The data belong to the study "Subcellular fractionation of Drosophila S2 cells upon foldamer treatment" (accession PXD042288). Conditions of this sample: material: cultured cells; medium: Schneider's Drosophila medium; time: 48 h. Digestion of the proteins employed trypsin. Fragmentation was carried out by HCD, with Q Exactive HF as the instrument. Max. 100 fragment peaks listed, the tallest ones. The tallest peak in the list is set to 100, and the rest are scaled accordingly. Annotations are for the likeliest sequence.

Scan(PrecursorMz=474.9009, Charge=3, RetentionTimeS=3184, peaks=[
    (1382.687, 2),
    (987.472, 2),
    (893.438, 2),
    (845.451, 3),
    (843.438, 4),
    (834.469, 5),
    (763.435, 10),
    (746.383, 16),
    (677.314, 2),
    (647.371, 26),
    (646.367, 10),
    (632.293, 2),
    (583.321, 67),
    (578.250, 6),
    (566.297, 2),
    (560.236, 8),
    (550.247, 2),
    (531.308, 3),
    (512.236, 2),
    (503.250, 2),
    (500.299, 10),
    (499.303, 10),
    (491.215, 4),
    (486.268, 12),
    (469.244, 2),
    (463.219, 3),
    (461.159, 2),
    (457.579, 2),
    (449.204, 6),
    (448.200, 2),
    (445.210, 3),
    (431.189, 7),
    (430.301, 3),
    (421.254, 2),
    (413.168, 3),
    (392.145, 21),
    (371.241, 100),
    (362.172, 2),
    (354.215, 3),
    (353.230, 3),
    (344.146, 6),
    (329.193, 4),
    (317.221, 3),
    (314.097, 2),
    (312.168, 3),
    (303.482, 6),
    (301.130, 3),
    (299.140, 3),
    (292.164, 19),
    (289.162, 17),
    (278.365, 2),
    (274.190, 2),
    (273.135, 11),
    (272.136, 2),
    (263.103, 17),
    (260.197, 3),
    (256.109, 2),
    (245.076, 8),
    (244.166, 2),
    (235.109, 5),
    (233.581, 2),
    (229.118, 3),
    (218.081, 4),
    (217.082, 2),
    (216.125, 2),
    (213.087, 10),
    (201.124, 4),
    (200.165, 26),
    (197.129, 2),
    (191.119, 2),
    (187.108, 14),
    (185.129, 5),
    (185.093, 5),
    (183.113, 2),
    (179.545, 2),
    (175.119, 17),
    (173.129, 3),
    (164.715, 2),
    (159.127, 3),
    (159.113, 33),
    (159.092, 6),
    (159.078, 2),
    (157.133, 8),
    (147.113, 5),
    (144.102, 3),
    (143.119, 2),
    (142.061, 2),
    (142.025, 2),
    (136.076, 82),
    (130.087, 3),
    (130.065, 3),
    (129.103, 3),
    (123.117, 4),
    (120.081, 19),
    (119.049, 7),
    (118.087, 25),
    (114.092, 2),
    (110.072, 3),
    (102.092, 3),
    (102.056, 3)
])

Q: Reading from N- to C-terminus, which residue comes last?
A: R, that is, arginine.

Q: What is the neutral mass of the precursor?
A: The value is 1421.681 Da, the product of (m/z − 1.00728) and 3.

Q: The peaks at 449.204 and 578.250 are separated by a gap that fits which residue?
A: For a gap of 129.046, the match is glutamate (E), with residue mass 129.043.

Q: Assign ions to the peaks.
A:
ion	m/z
y(1) +R	175.119
y(2) +V	274.190
y(3) +P	371.241
y(4) +D	486.268
y(5) +P	583.321
y(5) 2+	292.164
y(6) +Y	746.383
y(7) +V	845.451
b(2) +SV	187.108
b(4) +FD	449.204
b(5) +E	578.250
b(6) +V	677.314
y(3)-H2O	353.230
y(3)-NH3	354.215
y(4)-NH3	469.244
y(5)-NH3	566.297
b(4)-H2O	431.189
b(5)-H2O	560.236
a(2)	159.113
a(5)	550.247
PD-CO internal	185.093
PV internal	197.129
EV-CO internal	201.124
PD internal	213.087
DE-CO internal	217.082
EV internal	229.118
FD-CO internal	235.109
DE internal	245.076
FD internal	263.103
DEV internal	344.146
VFD internal	362.172
FDE internal	392.145
VFDE internal	491.215
imm E	102.056
imm F	120.081
imm Y	136.076

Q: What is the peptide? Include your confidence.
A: {"SVFDEVYPDPVR": 0.99}

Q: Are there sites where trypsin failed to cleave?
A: None.